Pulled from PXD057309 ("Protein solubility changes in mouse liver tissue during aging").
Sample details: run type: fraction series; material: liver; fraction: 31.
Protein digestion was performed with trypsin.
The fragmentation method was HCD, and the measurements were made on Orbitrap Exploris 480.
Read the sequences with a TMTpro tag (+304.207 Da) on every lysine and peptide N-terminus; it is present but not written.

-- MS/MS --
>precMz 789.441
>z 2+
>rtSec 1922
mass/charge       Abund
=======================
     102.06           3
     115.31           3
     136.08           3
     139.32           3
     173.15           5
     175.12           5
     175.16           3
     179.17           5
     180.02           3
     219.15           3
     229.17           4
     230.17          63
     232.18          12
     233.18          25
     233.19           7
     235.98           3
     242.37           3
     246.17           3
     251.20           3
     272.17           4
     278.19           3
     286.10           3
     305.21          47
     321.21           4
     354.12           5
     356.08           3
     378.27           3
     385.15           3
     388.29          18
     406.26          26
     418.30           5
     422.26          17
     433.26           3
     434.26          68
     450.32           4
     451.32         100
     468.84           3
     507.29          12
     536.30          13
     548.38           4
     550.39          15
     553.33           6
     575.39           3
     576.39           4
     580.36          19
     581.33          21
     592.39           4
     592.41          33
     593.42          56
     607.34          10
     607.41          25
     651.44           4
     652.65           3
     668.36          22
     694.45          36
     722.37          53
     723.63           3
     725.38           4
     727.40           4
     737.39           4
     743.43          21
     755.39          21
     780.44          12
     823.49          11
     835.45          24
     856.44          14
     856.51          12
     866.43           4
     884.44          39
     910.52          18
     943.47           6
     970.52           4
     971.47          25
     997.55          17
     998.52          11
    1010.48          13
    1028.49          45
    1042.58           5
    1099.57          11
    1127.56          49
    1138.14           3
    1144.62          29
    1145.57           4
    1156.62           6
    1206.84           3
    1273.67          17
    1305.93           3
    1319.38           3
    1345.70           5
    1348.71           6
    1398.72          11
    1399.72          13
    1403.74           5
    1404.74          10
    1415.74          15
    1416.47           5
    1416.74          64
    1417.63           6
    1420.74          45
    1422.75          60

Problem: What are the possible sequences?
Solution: EFSSESGVK
Conf.: confident, 99%

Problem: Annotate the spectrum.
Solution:
| m/z | ion |
|---|---|
| 102.06 | imm(E) |
| 305.21 | intact tag |
| 406.26 | a1 |
| 434.26 | b1 |
| 451.32 | y1 |
| 550.39 | y2 |
| 553.33 | a2 |
| 581.33 | b2 |
| 607.41 | y3 |
| 668.36 | b3 |
| 694.45 | y4 |
| 727.40 | a4 |
| 737.39 | b4-H2O |
| 755.39 | b4 |
| 780.44 | precursor-H2O^2 |
| 823.49 | y5 |
| 856.44 | a5 |
| 866.43 | b5-H2O |
| 884.44 | b5 |
| 910.52 | y6 |
| 943.47 | a6 |
| 971.47 | b6 |
| 997.55 | y7 |
| 1010.48 | b7-H2O |
| 1028.49 | b7 |
| 1099.57 | a8 |
| 1127.56 | b8 |
| 1144.62 | y8 |

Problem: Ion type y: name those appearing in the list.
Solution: y1, y2, y3, y4, y5, y6, y7 and y8.

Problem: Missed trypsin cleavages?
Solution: No site was missed.

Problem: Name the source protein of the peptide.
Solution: Zinc finger protein 512B (Zfp512b, B7ZCR6), residues 769 to 777.

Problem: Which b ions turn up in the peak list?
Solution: b1, b2, b3, b4, b5, b6, b7 and b8.